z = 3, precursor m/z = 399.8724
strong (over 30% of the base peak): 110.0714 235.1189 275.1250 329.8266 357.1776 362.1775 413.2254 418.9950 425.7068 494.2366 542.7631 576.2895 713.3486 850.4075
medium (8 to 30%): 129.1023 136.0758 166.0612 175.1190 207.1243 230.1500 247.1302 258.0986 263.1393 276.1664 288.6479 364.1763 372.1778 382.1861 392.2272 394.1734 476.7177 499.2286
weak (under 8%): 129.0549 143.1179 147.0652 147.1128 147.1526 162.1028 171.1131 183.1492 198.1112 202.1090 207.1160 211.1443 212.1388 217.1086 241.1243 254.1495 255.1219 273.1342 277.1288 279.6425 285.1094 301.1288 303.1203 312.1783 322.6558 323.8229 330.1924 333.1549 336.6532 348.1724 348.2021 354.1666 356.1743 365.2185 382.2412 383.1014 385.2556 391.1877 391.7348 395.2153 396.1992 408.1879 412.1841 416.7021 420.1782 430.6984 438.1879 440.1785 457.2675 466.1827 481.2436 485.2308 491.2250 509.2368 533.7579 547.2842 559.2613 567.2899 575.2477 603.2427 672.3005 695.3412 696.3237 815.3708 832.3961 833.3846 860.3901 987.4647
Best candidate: IPHHHYHTR [almost certain, 99%]
Modified residues: none
Elemental formula: C54H76N20O12
Calculated mass: 1196.5952 Da
Explained intensity: 73%
Cleavages seen: 8 of 8
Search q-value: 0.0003
Protein: Protein AHC1 (AHC1, Q12433)
Protein's organism: Saccharomyces cerevisiae
Residues whose order the peaks leave open: none
Fragment matches: y1 (175.1190), y2 (276.1664), y3 (413.2254), y3^2+ (207.1160), y4 (576.2895), y4^2+ (288.6479), y5 (713.3486), y5^2+ (357.1776), y6 (850.4075), y6^2+ (425.7068), y7 (987.4647), y7^2+ (494.2366), y7^3+ (329.8266), y8^2+ (542.7631), y8^3+ (362.1775), b2 (211.1443), b3 (348.2021), y3-H2O (395.2153), y3-NH3 (396.1992), y3-H2O^2+ (198.1112), y4-NH3 (559.2613), y4-H2O^2+ (279.6425), y5-H2O (695.3412), y5-NH3 (696.3237), y5-H2O^2+ (348.1724), y6-H2O (832.3961), y6-NH3 (833.3846), y6-H2O^2+ (416.7021), y7-H2O^2+ (485.2308), y8-H2O^2+ (533.7579), b3-H2O (330.1924), a2 (183.1492), int. PH-CO (207.1243), int. PH (235.1189), int. HH-CO (247.1302), int. HY-CO (273.1342), int. HH (275.1250), int. HY (301.1288), int. PHH (372.1778), int. HHH (412.1841), int. HHY (438.1879), int. PHHH (509.2368), int. HHHY (575.2477), int. PHHHY (672.3005), imm. H (110.0714), imm. Y (136.0758)

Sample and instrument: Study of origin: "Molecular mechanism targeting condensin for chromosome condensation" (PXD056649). In terms of species, the sample is from Saccharomyces cerevisiae. Sample conditions: material: recombinant full-length Sgo1 with condensin holo-complex; treatment: BS3 crosslinking; extract: gel band, GluC then trypsin digest. The digesting enzyme was trypsin. Mass spectrometer used: Orbitrap Fusion Lumos.